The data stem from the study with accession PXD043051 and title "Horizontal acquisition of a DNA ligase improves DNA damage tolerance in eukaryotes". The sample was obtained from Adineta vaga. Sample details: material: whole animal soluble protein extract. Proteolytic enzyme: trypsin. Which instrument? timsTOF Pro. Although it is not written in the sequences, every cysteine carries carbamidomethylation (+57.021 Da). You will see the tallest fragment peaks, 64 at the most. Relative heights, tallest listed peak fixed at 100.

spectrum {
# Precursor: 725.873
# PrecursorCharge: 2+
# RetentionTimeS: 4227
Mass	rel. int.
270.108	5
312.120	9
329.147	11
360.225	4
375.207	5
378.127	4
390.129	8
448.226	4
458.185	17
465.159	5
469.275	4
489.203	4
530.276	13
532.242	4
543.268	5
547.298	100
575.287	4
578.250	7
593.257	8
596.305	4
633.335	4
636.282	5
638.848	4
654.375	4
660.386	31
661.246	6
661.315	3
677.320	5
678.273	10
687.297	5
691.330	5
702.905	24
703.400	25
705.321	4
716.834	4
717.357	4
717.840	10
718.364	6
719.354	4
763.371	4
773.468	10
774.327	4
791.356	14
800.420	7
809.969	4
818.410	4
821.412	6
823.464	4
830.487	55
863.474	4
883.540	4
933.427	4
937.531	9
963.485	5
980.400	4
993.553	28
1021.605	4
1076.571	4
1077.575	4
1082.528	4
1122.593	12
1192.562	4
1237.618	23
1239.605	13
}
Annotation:
  312.120 b3-NH3
  329.147 b3
  458.185 b4
  465.159 DQ[Deamidated]YG internal
  530.276 y5-NH3
  547.298 y5
  660.386 y6
  661.246 b6-NH3
  678.273 b6
  717.357 parent-NH3 2+
  773.468 y7
  774.327 b7-NH3
  791.356 b7
  830.487 y8
  993.553 y9
  1122.593 y10
  1237.618 y11
Proposed peptide: NVDQ[Deamidated]YGLIPGFAR (99%)
Mods: deamidation on Q4
Cleavages seen: 7 of 12
Precursor neutral mass: 1449.731 Da
Order not shown by the fragments: N1-V2, P9-R13